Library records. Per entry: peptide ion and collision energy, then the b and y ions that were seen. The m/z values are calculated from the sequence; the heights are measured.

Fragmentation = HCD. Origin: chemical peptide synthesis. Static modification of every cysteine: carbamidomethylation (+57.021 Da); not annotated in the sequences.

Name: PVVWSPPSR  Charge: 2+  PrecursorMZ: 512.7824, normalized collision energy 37
175.119 12.0 = y1
197.128 100.0 = b2
228.632 3.0 = y4 2+
262.151 1.0 = y2
296.197 22.0 = b3
359.204 5.0 = y3
456.257 48.0 = y4
482.276 2.0 = b4
543.289 57.0 = y5
569.308 2.0 = b5
729.368 89.0 = y6
828.436 97.0 = y7
927.505 20.0 = y8

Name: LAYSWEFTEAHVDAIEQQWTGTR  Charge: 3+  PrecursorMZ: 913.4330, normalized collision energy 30
175.119 21.8 = y1
185.128 79.3 = b2
333.188 18.4 = y3
348.192 18.4 = b3
434.236 43.7 = y4
435.224 16.1 = b4
620.315 50.6 = y5
748.374 37.9 = y6
770.879 39.1 = y13 2+
806.397 17.2 = y14 2+
876.432 48.3 = y7
921.442 16.1 = y16 2+
994.977 89.6 = y17 2+
1005.475 78.2 = y8
1059.498 58.6 = y18 2+
1059.992 36.8 = b18 2+
1118.559 36.8 = y9
1152.538 79.3 = y19 2+
1153.032 88.5 = b19 2+
1189.596 52.9 = y10
1196.054 72.4 = y20 2+
1277.585 37.9 = y21 2+
1304.623 100.0 = y11
1313.104 36.8 = y22 2+
1403.691 56.3 = y12
1540.750 43.7 = y13
1611.787 19.5 = y14

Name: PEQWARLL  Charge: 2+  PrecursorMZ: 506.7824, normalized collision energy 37
132.102 11.0 = y1
227.103 51.0 = b2
245.186 8.0 = y2
355.161 18.0 = b3
384.693 5.0 = b6 2+
401.287 16.0 = y3
472.324 39.0 = y4
658.404 70.0 = y5
786.462 91.0 = y6
881.463 4.0 = b7
915.505 100.0 = y7

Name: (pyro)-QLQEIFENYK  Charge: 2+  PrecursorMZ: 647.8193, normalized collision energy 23
147.113 7.0 = y1
225.123 5.0 = b2
310.176 6.0 = y2
353.182 45.0 = b3
424.219 9.0 = y3
482.225 67.0 = b4
535.761 9.0 = y8 2+
553.262 27.0 = y4
595.309 25.0 = b5
700.330 100.0 = y5
742.377 3.0 = b6
813.414 33.0 = y6
942.457 25.0 = y7
1148.526 3.0 = b9